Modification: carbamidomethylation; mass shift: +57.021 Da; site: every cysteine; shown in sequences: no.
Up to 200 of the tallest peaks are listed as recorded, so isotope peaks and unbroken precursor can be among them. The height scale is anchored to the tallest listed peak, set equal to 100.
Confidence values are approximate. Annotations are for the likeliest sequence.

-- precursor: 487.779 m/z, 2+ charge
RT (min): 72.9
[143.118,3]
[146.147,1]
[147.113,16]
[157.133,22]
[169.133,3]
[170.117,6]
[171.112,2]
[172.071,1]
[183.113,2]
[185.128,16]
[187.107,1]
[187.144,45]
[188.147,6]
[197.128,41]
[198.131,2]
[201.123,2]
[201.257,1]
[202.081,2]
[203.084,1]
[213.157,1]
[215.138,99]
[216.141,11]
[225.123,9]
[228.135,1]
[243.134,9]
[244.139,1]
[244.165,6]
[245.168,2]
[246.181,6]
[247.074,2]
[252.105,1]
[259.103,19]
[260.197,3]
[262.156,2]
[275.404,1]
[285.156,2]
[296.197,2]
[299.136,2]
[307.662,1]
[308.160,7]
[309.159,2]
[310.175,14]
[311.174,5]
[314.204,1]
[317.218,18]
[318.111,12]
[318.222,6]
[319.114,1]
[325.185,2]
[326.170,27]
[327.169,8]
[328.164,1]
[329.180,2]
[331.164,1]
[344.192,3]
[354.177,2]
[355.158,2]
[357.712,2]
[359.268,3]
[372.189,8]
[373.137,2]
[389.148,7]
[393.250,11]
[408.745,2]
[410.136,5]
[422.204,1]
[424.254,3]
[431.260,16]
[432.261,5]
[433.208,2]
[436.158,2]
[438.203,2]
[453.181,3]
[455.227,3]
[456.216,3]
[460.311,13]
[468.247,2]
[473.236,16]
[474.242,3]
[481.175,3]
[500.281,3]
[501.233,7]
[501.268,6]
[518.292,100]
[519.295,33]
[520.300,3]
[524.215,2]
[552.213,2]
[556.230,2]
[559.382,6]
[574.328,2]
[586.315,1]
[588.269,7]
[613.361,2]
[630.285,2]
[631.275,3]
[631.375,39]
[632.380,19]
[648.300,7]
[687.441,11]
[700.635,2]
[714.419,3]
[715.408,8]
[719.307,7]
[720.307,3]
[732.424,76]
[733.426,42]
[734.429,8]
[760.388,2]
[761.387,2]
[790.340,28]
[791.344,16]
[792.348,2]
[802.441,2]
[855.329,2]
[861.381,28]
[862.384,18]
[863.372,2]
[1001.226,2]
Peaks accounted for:
147.11	y1
260.20	y2
317.22	y3
431.26	y4
518.29	y5
631.38	y6
732.42	y7
243.13	b2
500.28	y5-18
501.27	y5-17
613.36	y6-18
714.42	y7-18
357.71	y7-18^2+
225.12	b2-18
326.17	b3-18
215.14	a2
143.12	GL-28 internal
171.11	GL internal
172.07	NG internal
183.11	LS-18 internal
201.12	LS internal
202.08	SN internal
259.10	SNG internal
285.16	NGL internal
372.19	LSNG internal
216.14	a2 isotope
244.14	b2 isotope
318.22	y3 isotope
432.26	y4 isotope
519.30	y5 isotope
520.30	y5 2nd isotope
632.38	y6 isotope
733.43	y7 isotope
734.43	y7 2nd isotope
Possible sequences:
1. EITLSNGLK (prob. 99%)
Modified residues: none | Elemental formula: C42H75N11O15 | Monoisotopic mass: 973.5444 Da | Share of listed intensity explained: 55% | Organism: Bdellovibrio bacteriovorus

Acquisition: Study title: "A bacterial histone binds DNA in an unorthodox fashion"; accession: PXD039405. Conditions of this sample: organism: Bdellovibrio bacteriovorus; material: cells; extract: whole cell extract; method: Q Exactive, HCD, 120 min gradient. The peptides come from proteins digested with trypsin. Precursor fragmentation: HCD.